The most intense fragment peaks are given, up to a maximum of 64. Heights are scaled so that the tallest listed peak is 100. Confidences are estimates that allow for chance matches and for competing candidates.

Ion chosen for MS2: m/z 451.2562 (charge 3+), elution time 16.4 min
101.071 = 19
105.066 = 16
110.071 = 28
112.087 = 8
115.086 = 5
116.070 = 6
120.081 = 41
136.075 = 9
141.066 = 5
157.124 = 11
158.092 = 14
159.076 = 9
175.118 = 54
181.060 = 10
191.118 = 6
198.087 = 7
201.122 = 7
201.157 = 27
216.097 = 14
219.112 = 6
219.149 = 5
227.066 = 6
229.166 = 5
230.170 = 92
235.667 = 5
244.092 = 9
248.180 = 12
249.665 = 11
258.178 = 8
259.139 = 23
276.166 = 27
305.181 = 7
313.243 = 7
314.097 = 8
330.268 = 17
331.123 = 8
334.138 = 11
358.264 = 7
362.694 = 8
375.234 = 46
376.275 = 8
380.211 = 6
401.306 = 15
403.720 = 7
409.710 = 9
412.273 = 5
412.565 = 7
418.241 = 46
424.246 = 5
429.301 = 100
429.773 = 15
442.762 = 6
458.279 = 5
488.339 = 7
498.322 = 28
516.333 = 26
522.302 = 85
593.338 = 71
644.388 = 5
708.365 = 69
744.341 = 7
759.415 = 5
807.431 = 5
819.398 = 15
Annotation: y1 +R 175.118; y2 +T 276.166; y3 +V 375.234; y4 +F 522.302; y5 +A 593.338; y6 +D 708.365; b2 +K(+229.16)A 429.301; b3 +S 516.333; b4 +Q 644.388; b5 +D 759.415; b5++ 380.211; y1-NH3 158.092; y2-NH3 259.139; y7-NH3 819.398; y7-H2O++ 409.710; b2-NH3 412.273; b3-H2O 498.322; b3-H2O++ 249.665; a1 330.268; a2 401.306; a3 488.339; int AS-H2O 141.066; int AS 159.076; int AF-CO 191.118; int SQ-H2O 198.087; int VT 201.122; int SQ 216.097; int AF 219.112; int QD 244.092; int SQD 331.123; int DAF 334.138; imm(Q) 101.071; imm(R-NH3) 112.087; imm(F) 120.081; intact tag 230.170
Possible sequences:
* K(+229.16)ASQDAFVTR: 90%
* (+229.16)-KASQDAFVTR: 10%
Positional isomers that this scan does not fully resolve.
Modified residues: a TMT 6/10/11-plex tag on K1
Formula: C56[13C]4H99N16[15N]O18
Monoisotopic mass: 1350.7459 Da
Matched intensity: 74%
Backbone bonds with an ion: 8 of 9
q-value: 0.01
From protein: Fructose-bisphosphate aldolase B (aldob, Q8JH71)
Position in protein: 322-331
Measured neutral mass: 1350.747 Da
Order not shown by the fragments: K1-A2

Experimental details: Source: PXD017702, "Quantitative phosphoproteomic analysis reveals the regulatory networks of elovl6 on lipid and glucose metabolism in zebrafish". Material from Danio rerio was analysed. Sample details: material: liver; extract: IMAC phosphopeptide enrichment; tmt mix: wild type and elovl6 knockout livers. Peptides were generated by digestion with trypsin. MS instrument: Q Exactive Plus | fragmentation: HCD.